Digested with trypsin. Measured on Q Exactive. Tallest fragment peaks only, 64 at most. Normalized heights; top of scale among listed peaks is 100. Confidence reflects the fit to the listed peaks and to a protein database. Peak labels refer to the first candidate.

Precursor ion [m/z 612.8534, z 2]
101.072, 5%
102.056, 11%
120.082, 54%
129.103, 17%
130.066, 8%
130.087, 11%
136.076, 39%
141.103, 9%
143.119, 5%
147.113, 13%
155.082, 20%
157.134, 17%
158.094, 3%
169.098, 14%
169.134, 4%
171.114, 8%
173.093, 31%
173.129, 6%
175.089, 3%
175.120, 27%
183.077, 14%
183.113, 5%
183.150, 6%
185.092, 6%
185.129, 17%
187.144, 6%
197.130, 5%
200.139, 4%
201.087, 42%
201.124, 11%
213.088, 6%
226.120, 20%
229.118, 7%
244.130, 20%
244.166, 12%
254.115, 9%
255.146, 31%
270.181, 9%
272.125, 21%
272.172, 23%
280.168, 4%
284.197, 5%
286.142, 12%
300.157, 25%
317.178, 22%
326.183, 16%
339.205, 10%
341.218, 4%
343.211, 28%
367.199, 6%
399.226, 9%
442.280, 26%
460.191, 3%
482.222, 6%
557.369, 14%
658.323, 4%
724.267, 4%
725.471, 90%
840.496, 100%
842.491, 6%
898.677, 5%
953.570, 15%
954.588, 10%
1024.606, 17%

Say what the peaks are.
175.120 (y1); 272.172 (y2); 343.211 (y3); 442.280 (y4); 725.471 (y7); 840.496 (y8); 953.570 (y9); 1024.606 (y10); 201.087 (b2); 272.125 (b3); 158.094 (y1-NH3); 255.146 (y2-NH3); 326.183 (y3-NH3); 183.077 (b2-H2O); 254.115 (b3-H2O); 367.199 (b4-H2O); 482.222 (b5-H2O); 102.056 (a1); 173.093 (a2); 244.130 (a3); 141.103 (int AP-CO); 143.119 (int LG-CO); 157.134 (int AL-CO); 169.098 (int AP); 171.114 (int LG); 185.129 (int AL); 201.124 (int LD-CO); 229.118 (int LD); 270.181 (int GLV); 284.197 (int LGL); 286.142 (int DLG); 300.157 (int ALD); 341.218 (int GLVA); 399.226 (int LDLG)

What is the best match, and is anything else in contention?
EAALDLGLVAPR
Certainty: very high

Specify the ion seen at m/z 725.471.
The m/z 725.471 peak is y7, meaning the last 7 residues (LGLVAPR), charge 1+.

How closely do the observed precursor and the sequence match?
The theoretical value, m/z 612.8510, yields a relative error of +4.0 ppm.

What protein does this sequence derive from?
Flagellar biosynthesis protein FlhA (flhA, A0AA87TEL3, Treponema medium), residues 393 to 404.